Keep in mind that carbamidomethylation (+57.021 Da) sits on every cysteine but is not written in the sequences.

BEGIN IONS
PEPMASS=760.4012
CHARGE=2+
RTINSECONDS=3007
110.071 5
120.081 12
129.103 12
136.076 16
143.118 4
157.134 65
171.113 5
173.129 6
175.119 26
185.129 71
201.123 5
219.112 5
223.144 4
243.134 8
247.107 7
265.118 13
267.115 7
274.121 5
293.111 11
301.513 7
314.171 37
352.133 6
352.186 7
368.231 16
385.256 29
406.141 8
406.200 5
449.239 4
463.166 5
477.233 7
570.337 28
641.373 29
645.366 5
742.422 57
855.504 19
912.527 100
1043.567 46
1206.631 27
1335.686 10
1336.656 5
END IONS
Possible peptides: {"ALEYMGLTAGQPLR": "firm, 99%"}
Modified residues: none | Calculated mass: 1518.7864 Da | Intensity explained: 84% | Backbone bonds with an ion: 10 of 13 | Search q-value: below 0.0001 | Observed mass: 1518.788 Da | Order taken from the database: A1-L2, G10-Q11, P12-L13
Marked peaks: 175.119: y1, 385.256: y3, 570.337: y5, 641.373: y6, 742.422: y7, 855.504: y8, 912.527: y9, 1043.567: y10, 1206.631: y11, 185.129: b2, 314.171: b3, 477.233: b4, 368.231: y3-NH3, 157.134: a2, 449.239: a4, 143.118: internal-GL-CO, 171.113: internal-GL, 243.134: internal-LE, 265.118: internal-EY-CO, 293.111: internal-EY, 352.133: internal-YMG, 406.200: internal-LEY, 136.076: Imm-Y

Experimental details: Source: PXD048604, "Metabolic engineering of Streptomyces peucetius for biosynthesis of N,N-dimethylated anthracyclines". Species sampled: Streptomyces peucetius subsp. caesius. Peptides were produced with trypsin as the protease. Fragmentation: HCD; instrument: Q Exactive HF.